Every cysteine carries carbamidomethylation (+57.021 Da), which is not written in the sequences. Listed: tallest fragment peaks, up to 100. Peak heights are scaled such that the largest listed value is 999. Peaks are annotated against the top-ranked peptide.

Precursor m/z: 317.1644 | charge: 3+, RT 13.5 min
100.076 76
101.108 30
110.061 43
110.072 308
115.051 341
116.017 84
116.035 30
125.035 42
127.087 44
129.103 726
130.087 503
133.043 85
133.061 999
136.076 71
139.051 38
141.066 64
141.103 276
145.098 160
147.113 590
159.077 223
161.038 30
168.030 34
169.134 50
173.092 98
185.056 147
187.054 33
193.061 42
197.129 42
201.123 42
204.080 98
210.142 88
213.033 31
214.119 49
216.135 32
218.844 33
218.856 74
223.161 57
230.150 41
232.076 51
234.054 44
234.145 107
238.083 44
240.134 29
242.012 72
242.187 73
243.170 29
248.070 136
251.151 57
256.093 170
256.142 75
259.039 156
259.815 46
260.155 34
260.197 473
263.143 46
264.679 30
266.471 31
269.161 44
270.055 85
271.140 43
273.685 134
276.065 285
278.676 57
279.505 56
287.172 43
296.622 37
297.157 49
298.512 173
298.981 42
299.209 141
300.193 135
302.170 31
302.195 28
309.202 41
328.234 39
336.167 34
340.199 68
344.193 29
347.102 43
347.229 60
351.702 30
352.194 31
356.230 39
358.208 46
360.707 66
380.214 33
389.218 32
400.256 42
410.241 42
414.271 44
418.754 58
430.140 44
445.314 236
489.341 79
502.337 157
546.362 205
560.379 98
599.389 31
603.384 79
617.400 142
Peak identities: 147.113 = y1 +K | 260.197 = y2 +L | 502.337 = y3 +K[GG] | 603.384 = y4 +T | 302.195 = y4++ | 276.065 = b2 +DC | 347.102 = b3 +A | 129.103 = y1-H2O | 130.087 = y1-NH3 | 242.187 = y2-H2O | 243.170 = y2-NH3 | 430.140 = b4-H2O | 248.070 = a2 | 101.108 = K immonium | 133.043 = C(cam) immonium
Candidate sequences:
#1 DCATK[GG]LK, probability 99%
Modified residues: a diglycine remnant of ubiquitin on K5
Monoisotopic mass: 948.4699 Da
Precursor mass error: +1.6 ppm
Explained intensity: 31%
Order not shown by the fragments: D1-C2

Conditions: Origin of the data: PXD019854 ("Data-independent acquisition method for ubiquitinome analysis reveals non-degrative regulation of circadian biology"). The biological source of the sample is Homo sapiens. Proteolytic enzyme: trypsin. Measured on Q Exactive (HCD).